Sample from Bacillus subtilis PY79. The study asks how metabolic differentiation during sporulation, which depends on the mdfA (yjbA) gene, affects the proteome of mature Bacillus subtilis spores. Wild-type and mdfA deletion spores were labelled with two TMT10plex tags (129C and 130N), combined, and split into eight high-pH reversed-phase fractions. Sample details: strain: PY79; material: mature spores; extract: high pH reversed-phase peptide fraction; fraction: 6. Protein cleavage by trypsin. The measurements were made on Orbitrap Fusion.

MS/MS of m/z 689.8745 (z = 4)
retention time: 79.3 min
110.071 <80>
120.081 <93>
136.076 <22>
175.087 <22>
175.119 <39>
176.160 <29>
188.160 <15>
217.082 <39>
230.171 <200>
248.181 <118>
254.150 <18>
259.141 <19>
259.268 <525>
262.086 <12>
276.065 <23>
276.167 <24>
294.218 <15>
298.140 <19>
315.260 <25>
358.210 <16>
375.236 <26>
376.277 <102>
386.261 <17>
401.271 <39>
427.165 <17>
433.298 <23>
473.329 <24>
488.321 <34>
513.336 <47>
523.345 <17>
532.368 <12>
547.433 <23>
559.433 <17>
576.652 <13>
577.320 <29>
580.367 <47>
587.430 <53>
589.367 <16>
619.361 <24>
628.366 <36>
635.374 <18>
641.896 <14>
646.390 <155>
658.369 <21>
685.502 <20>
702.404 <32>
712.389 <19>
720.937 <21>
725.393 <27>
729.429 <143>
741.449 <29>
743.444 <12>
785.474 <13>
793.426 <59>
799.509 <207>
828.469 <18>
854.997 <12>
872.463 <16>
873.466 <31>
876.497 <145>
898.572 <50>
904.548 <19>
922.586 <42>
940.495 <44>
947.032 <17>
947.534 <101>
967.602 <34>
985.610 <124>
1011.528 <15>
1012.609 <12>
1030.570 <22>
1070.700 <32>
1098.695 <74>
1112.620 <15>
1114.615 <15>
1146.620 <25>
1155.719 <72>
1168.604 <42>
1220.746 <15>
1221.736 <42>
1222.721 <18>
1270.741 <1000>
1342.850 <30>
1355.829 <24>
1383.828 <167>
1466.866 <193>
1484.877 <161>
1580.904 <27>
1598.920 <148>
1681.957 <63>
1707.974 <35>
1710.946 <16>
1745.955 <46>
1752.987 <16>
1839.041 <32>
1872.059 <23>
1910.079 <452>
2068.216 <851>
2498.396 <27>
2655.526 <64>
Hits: {"[TMT6plex]-K[TMT6plex]PDVSLGDITNM[Oxidation]AFM[Oxidation]GTIVTR": "very high, 99%"}
Elemental formula: C114[13C]8H204N28[15N]2O37S2 | Mass error: +1.3 ppm | Intensity explained: 51% | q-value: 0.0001 | Protein's organism: Bacillus subtilis
Ion assignments: 120.081 -> immonium F | 175.119 -> y1 | 230.171 -> whole tag | 259.141 -> y2-17 | 262.086 -> NM[Oxidation] internal | 276.167 -> y2 | 294.218 -> b1(2+) | 358.210 -> y3-17 | 375.236 -> y3 | 488.321 -> y4 | 559.433 -> a1 | 587.430 -> b1 | 589.367 -> y5 | 646.390 -> y6 | 729.429 -> y7-64 | 793.426 -> y7 | 799.509 -> b3 | 876.497 -> y8-64 | 898.572 -> b4 | 940.495 -> y8 | 947.534 -> y9-64 | 967.602 -> b5-18 | 985.610 -> b5 | 1011.528 -> y9 | 1070.700 -> a6 | 1098.695 -> b6 | 1155.719 -> b7 | 1270.741 -> b8 | 1355.829 -> a9 | 1383.828 -> b9 | 1466.866 -> b10-18 | 1484.877 -> b10 | 1580.904 -> b11-18 | 1598.920 -> b11 | 1681.957 -> b12-64 | 1745.955 -> b12 | 1752.987 -> b13-64